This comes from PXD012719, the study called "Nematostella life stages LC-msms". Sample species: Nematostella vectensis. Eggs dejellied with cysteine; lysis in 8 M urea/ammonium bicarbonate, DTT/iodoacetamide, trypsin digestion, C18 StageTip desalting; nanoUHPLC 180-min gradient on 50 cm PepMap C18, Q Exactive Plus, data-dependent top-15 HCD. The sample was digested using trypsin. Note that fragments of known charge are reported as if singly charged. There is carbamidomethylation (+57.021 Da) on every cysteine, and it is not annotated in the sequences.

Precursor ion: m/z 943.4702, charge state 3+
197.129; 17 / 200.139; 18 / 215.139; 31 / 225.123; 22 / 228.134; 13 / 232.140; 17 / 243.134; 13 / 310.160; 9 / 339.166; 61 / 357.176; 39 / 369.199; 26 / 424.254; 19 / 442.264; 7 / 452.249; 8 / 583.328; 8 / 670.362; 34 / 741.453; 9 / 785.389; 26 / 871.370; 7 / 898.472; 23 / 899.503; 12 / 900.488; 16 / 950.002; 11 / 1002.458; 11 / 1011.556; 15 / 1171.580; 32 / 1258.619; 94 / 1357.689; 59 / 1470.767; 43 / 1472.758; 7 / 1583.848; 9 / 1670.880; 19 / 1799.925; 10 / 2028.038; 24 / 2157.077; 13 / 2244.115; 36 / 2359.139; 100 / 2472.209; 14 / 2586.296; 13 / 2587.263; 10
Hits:
#1 ELNIDSEEVESLLVSCILDSTIHGR: 0.99
Modified residues: only the fixed ones
Formula: C119H198N32O45S
Calculated monoisotopic mass: 2827.3910 Da
Precursor error: -0.8 ppm
Matched intensity: 85%
Cleavages seen: 21 of 24
Residues whose order the peaks leave open: E1-L2, T21-I22, G24-R25
Ions assigned: 232.140: y(2), 369.199: y(3), 583.328: y(5), 670.362: y(6), 785.389: y(7), 898.472: y(8), 1011.556: y(9), 1171.580: y(10), 1258.619: y(11), 1357.689: y(12), 1470.767: y(13), 1583.848: y(14), 1670.880: y(15), 1799.925: y(16), 950.002: y(17)^2+, 2028.038: y(18), 2157.077: y(19), 2244.115: y(20), 2359.139: y(21), 2472.209: y(22), 243.134: b(2), 357.176: b(3), 225.123: b(2)-H2O, 339.166: b(3)-H2O, 452.249: b(4)-H2O, 215.139: a(2), 200.139: internal LN-CO, 228.134: internal LN